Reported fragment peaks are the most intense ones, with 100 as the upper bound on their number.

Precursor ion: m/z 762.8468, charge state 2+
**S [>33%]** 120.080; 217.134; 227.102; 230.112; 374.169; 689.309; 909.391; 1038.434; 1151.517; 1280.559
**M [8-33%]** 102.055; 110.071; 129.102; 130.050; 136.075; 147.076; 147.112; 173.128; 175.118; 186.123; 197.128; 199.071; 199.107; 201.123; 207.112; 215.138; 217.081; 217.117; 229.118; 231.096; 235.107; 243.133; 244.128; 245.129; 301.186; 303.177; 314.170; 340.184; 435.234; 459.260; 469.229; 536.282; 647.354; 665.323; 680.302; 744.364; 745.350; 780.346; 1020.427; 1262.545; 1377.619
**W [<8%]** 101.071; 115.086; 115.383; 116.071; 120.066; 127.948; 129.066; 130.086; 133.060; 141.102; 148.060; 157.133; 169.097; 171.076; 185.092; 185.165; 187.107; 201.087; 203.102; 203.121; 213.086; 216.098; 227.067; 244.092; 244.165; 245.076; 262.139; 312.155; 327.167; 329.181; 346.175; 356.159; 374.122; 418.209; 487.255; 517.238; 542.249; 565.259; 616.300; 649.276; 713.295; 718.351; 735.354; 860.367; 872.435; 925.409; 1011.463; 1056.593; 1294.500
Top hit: FPEIEEDETPYR (prob. 99%)
Elemental formula: C68H97N15O25
Monoisotopic mass: 1523.6780 Da
Intensity explained: 67%
Backbone bonds with an ion: 10 of 11
Protein's organism: Blautia producta
Interpreted peaks:
imm(E) 102.055
imm(F) 120.080
imm(Y) 136.075
y1 175.118
internal TP 199.107
internal ET-CO 203.102
internal ET-H2O 213.086
internal EI-CO 215.138
internal ED-CO 217.081
a2 217.134
internal ED-H2O 227.067
internal PE 227.102
internal ET 231.096
internal EI 243.133
internal ED 245.076
b2 245.129
internal PEI 340.184
a3 346.175
b3-H2O 356.159
b3 374.169
y3-NH3 418.209
y3 435.234
a4 459.260
internal PEIE 469.229
b4 487.255
y4 536.282
b5 616.300
y5 665.323
y11-H2O++ 680.302
y11++ 689.309
internal PEIEED 713.295
y6 780.346
b7 860.367
y7 909.391
y8-H2O 1020.427
y8 1038.434
y9 1151.517
y10-H2O 1262.545
y10 1280.559
y11 1377.619

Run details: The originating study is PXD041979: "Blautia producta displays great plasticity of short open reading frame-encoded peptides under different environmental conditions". The biological source of the sample is Blautia producta ATCC 27340 = DSM 2950. Proteolytic enzyme: trypsin. Method used for fragmentation: HCD.